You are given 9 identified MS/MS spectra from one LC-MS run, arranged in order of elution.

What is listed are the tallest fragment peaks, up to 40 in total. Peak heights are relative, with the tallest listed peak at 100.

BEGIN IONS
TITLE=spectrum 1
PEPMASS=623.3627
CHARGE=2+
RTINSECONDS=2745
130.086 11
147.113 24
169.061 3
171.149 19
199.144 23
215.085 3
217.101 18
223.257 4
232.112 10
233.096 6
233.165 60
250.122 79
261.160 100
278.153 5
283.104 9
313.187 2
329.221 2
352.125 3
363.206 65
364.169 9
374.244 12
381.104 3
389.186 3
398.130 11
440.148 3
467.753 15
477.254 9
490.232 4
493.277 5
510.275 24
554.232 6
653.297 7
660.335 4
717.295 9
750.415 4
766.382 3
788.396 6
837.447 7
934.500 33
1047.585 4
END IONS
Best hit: VVIPSKEFAQK (99%)
Calculated monoisotopic mass: 1244.7129 Da
Share of listed intensity explained: 24%
Protein: Nucleoside diphosphate kinase (KK1_014117, A0A151SVA4)
Residues whose order the peaks leave open: K6-E7, F8-Q10
Peak annotations:
130.086  y1-NH3+
147.113  y1+
171.149  a2+
199.144  b2+
313.187  internal PSK
467.753  y8++
493.277  y4+
660.335  internal PSKEFA
750.415  y6+
837.447  y7+
934.500  y8+
1047.585  y9+

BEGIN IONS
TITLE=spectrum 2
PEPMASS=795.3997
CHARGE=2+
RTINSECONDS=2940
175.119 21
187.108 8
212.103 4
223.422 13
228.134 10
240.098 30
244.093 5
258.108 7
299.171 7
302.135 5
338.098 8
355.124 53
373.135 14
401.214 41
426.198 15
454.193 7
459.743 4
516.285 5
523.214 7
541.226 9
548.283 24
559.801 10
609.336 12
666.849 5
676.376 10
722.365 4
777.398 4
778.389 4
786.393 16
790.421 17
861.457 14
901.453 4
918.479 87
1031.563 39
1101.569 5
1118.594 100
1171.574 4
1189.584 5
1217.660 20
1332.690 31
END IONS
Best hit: EQDVSLGANKFPER (99%)
Calculated monoisotopic mass: 1588.7845 Da
Share of listed intensity explained: 90%
Protein: Aquaporin PIP-type 7a (KK1_029583, A0A151S1S6)
Residues whose order the peaks leave open: E1-Q2, P12-E13
Peak annotations:
175.119  y1+
187.108  internal VS
240.098  b2-H2O+
244.093  internal QD
258.108  b2+
302.135  internal DVS
355.124  b3-H2O+
373.135  b3+
401.214  y3+
454.193  b4-H2O+
459.743  y8++
516.285  y9++
541.226  b5-H2O+
548.283  y4+
559.801  y10++
609.336  y11++
666.849  y12++
676.376  y5+
722.365  y13-NH3++
786.393  parent-H2O++
790.421  y6+
861.457  y7+
901.453  y8-NH3+
918.479  y8+
1031.563  y9+
1101.569  y10-NH3+
1118.594  y10+
1171.574  b11-H2O+
1189.584  b11+
1217.660  y11+
1332.690  y12+

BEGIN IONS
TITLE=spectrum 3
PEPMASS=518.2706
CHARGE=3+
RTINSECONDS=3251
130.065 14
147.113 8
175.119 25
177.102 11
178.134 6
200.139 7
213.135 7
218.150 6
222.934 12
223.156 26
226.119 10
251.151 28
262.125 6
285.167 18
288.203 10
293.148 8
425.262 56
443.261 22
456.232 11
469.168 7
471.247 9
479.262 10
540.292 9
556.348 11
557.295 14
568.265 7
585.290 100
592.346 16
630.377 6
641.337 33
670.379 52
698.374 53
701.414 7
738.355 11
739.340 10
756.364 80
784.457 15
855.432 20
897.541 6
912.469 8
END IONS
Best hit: RQWNLVDTDHLR (99%)
Calculated monoisotopic mass: 1551.7906 Da
Share of listed intensity explained: 76%
Protein: 1,4-alpha-glucan-branching enzyme 1, chloroplastic/amyloplastic (KK1_030562, A0A151RZ06)
Residues whose order the peaks leave open: R1-Q2
Peak annotations:
175.119  y1+
213.135  y3++
223.156  internal HL-CO
251.151  internal HL
285.167  b2+
288.203  y2+
293.148  b4++
425.262  y3+
469.168  internal DTDH
471.247  b3+
540.292  y4+
557.295  a4+
568.265  b4-NH3+
585.290  b4+
641.337  y5+
670.379  a5+
698.374  b5+
738.355  y6-H2O+
739.340  y6-NH3+
756.364  y6+
855.432  y7+
912.469  b7+

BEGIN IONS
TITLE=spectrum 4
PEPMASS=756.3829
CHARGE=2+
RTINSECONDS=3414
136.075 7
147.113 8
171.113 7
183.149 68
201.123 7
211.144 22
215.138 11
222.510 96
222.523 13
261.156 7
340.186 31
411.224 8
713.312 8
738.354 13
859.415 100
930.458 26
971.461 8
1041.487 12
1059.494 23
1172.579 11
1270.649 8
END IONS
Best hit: EIPIEAPGSEVQDK (90%)
Calculated monoisotopic mass: 1510.7515 Da
Share of listed intensity explained: 65%
Protein: CCR4-NOT transcription complex subunit 1 (KK1_020926, A0A151UBL8)
Residues whose order the peaks leave open: E1-P3, P7-D13
Peak annotations:
147.113  y1+
183.149  internal IP-CO
211.144  internal IP
215.138  a2+
340.186  b3+
411.224  internal PIEA
859.415  y8+
930.458  y9+
1041.487  y10-H2O+
1059.494  y10+
1172.579  y11+

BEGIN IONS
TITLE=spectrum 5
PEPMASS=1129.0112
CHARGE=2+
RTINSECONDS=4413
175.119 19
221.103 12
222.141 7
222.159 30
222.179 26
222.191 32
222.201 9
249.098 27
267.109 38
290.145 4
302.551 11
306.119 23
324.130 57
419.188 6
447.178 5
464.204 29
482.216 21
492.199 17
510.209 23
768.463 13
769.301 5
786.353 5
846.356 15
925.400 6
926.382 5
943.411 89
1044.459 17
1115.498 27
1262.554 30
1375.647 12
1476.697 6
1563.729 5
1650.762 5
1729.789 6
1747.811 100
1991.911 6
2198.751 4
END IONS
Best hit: EHGWPSSTLFATPPTNDEDR (99%)
Calculated monoisotopic mass: 2256.0083 Da
Share of listed intensity explained: 74%
Protein: Protein cbbY (KK1_029012, A0A151S3G2)
Residues whose order the peaks leave open: E1-H2, P14-D17
Peak annotations:
175.119  y1+
249.098  b2-H2O+
267.109  b2+
290.145  y2+
306.119  b3-H2O+
324.130  b3+
419.188  y3+
482.216  a4+
492.199  b4-H2O+
510.209  b4+
846.356  y7+
925.400  y8-H2O+
926.382  y8-NH3+
943.411  y8+
1044.459  y9+
1115.498  y10+
1262.554  y11+
1375.647  y12+
1476.697  y13+
1563.729  y14+
1650.762  y15+
1729.789  y16-H2O+
1747.811  y16+

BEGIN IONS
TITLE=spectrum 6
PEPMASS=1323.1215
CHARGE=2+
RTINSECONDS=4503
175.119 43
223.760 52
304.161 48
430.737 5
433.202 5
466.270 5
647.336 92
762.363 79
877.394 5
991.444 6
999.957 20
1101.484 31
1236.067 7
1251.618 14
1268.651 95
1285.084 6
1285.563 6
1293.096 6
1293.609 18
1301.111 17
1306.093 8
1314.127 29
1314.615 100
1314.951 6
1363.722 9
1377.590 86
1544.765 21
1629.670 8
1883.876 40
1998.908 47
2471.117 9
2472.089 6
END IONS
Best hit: RIWFGIATAHDFESHDDITEER (90%)
Calculated monoisotopic mass: 2644.2306 Da
Share of listed intensity explained: 85%
Residues whose order the peaks leave open: R1-A9, H10-D11, F12-E13, S14-H15, I18-T19
Peak annotations:
175.119  y1+
304.161  y2+
433.202  y3+
647.336  y5+
762.363  y6+
877.394  y7+
991.444  b17-NH3++
999.957  b17++
1101.484  y9+
1236.067  b21++
1251.618  b11-NH3+
1268.651  b11+
1314.127  parent-H2O++
1314.615  parent-NH3++
1377.590  y11+
1544.765  b13+
1629.670  y13+
1883.876  b16+
1998.908  b17+
2471.117  b21+
2472.089  y21-NH3+

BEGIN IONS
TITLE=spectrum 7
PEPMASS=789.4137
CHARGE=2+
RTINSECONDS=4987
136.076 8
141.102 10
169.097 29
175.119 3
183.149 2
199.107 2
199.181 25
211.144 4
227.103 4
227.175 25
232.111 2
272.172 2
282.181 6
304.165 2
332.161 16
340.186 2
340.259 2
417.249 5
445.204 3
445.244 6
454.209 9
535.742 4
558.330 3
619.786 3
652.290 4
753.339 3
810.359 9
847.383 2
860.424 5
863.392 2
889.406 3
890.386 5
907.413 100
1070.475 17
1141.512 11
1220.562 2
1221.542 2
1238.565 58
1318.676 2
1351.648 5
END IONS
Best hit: LILPAYPGTSMC(+57.02)VR (99%)
Calculated monoisotopic mass: 1576.8106 Da
Share of listed intensity explained: 92%
Protein: NAD(P)H-hydrate epimerase (KK1_009260, A0A151TSK2)
Residues whose order the peaks leave open: S10-V13
Peak annotations:
136.076  imm. Y
141.102  internal PA-CO
169.097  internal PA
175.119  y1+
183.149  internal LP-CO
199.181  a2+
211.144  internal LP
227.175  b2+
282.181  internal LPA
332.161  internal PAY
340.259  b3+
445.204  y8-H2O++
445.244  internal LPAY
454.209  y8++
535.742  y9++
619.786  y11++
652.290  y5+
753.339  y6+
810.359  y7+
889.406  y8-H2O+
890.386  y8-NH3+
907.413  y8+
1070.475  y9+
1141.512  y10+
1220.562  y11-H2O+
1221.542  y11-NH3+
1238.565  y11+
1351.648  y12+

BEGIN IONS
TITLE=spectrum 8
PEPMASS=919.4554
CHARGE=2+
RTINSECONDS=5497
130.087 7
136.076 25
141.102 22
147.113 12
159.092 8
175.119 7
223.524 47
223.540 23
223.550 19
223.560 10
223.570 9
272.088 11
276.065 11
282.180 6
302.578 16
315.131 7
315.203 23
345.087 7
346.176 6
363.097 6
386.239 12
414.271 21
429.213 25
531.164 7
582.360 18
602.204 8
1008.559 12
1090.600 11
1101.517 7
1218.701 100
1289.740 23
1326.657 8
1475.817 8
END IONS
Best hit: DC(+57.02)SWAPIFIRPSNFK (90%)
Calculated monoisotopic mass: 1836.8981 Da
Share of listed intensity explained: 39%
Protein: NADPH--cytochrome P450 reductase (KK1_008496, A0A151TQI8)
Residues whose order the peaks leave open: D1-C2, P6-I7, F8-F14
Peak annotations:
130.087  y1-NH3+
147.113  y1+
159.092  imm. W
276.065  b2+
282.180  internal API
345.087  b3-H2O+
363.097  b3+
531.164  b4-H2O+
602.204  b5-H2O+
1008.559  y8+
1218.701  y10+
1289.740  y11+
1475.817  y12+

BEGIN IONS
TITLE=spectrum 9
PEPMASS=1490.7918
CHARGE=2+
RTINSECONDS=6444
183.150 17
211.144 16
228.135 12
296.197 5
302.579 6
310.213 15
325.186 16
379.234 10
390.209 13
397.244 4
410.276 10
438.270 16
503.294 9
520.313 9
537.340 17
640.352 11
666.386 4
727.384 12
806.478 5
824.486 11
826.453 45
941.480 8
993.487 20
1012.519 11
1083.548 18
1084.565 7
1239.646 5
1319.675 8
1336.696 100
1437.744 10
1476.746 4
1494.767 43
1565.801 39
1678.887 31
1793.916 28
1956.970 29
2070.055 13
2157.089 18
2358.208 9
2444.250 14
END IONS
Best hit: LNPLVSSLSLYDIAGTPGVAADVSHINTR (99%)
Calculated monoisotopic mass: 2979.5665 Da
Share of listed intensity explained: 91%
Protein: Malate dehydrogenase (KK1_014685, A0A151SWU6)
Residues whose order the peaks leave open: L1-N2, S6-L8, G18-V19, N27-R29
Peak annotations:
183.150  internal PL-CO
211.144  internal PL
228.135  b2+
310.213  internal PLV
325.186  b3+
390.209  y3+
397.244  internal PLVS
410.276  a4+
438.270  b4+
503.294  y4+
520.313  b5-NH3+
537.340  b5+
640.352  y5+
727.384  y6+
806.478  b8-H2O+
824.486  b8+
826.453  y7+
941.480  y8+
1012.519  y9+
1083.548  y10+
1239.646  y12+
1319.675  y13-NH3+
1336.696  y13+
1437.744  y14+
1476.746  y15-H2O+
1494.767  y15+
1565.801  y16+
1678.887  y17+
1793.916  y18+
1956.970  y19+
2070.055  y20+
2157.089  y21+
2444.250  y24+

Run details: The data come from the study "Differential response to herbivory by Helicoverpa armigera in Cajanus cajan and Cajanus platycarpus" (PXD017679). The analysed material came from Cajanus cajan. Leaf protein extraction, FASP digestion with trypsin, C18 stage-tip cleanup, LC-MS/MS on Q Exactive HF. The sample: material: leaf. For digestion, trypsin was used. Acquired on Q Exactive HF.